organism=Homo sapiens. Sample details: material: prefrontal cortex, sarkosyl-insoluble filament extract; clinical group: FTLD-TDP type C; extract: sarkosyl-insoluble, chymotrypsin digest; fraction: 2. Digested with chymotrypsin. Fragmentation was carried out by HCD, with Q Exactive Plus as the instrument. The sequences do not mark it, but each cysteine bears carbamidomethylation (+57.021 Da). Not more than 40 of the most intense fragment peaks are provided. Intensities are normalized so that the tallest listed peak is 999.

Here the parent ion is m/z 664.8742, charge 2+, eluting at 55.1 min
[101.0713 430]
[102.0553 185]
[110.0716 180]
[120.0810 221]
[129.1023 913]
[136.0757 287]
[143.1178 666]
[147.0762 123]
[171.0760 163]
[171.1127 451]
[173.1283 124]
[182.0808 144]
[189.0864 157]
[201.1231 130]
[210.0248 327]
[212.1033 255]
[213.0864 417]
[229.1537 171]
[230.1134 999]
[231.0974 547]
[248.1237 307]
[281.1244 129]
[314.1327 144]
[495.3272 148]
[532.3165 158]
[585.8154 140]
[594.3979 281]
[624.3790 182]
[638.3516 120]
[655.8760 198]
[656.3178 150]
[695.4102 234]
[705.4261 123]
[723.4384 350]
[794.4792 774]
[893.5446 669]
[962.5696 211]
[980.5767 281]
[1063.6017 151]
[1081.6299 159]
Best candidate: AVEGPKLVVSTQT, 99%
Mass error: -0.7 ppm | Bonds covered: 6 of 12 | Protein match: Albumin (ALB, P02769) | Protein's organism: Bos taurus | Precursor neutral mass: 1327.734 Da | Cleavage: one end was not made by the enzyme | Order not fixed by the main ion series: A1-V2, E3-L7, Q12-T13
Peak annotations: immonium Q = 101.0713, y1-18 = 102.0553, a2 = 143.1178, int ST-18 = 171.0760, b2 = 171.1127, int ST = 189.0864, y2-18 = 230.1134, y2-17 = 231.0974, y2 = 248.1237, b7 = 695.4102, b8 = 794.4792, b9 = 893.5446, b10-18 = 962.5696, b10 = 980.5767, b11 = 1081.6299